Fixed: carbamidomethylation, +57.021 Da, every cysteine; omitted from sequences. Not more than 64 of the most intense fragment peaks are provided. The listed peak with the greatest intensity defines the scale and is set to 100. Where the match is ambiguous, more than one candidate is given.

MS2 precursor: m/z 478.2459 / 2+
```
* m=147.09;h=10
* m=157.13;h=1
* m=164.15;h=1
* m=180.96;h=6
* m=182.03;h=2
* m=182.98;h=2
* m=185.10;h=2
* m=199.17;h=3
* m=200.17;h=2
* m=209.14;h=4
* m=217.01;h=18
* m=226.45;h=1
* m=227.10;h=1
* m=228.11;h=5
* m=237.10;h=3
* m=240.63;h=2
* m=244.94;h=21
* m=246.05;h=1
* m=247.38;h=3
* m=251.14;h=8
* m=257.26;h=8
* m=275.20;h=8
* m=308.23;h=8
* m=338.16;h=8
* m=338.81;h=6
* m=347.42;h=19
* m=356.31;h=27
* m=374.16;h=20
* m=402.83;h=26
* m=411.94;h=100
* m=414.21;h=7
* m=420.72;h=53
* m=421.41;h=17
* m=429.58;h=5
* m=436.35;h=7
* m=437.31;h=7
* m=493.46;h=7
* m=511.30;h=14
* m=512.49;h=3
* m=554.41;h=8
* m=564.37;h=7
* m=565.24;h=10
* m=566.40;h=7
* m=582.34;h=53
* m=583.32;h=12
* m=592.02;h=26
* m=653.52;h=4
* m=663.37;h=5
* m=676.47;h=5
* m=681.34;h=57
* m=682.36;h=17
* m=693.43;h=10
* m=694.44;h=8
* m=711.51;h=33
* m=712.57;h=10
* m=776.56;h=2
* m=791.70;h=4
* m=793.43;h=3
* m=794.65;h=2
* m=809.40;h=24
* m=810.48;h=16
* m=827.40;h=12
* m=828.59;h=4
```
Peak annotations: 411.94 y7-H2O²⁺, 681.34 b6, 582.34 y5, 420.72 y7²⁺, 711.51 y6, 356.31 y3-H2O or y6²⁺, 809.40 b7, 244.94 b2, 374.16 b3, 217.01 a2, 682.36 b6 13C, 810.48 b7 13C, 511.30 y4, 583.32 y5 13C, 693.43 y6-H2O, 712.57 y6 13C, 147.09 y1, 257.26 y2-H2O, 275.20 y2, 663.37 b6-H2O, 512.49 y4 13C, 227.10 b2-H2O
Peptide matches:
1. DEEAHVKK | 0.99
PTMs: none; Formula: C40H66N12O15; Calculated mass: 954.4771 Da; Precursor mass error: +0.2 ppm; Intensity explained: 66%; Source protein: Replication initiation factor RepA (repA, Q84BM6); Location: 184-191; Species: Bacillus subtilis; Specificity: one end was not made by the enzyme; Residues whose order the peaks leave open: H5-V6

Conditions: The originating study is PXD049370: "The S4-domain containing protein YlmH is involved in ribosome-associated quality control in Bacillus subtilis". The sample is from Bacillus subtilis subsp. subtilis str. 168. Recorded for this sample: strain: 168; material: cells; medium: LB; extract: anti-FLAG affinity pull-down, in-gel tryptic digest. The digest was prepared with trypsin. The instrument used was Q Exactive Plus. Expect fragment mass errors of up to 0.5 m/z.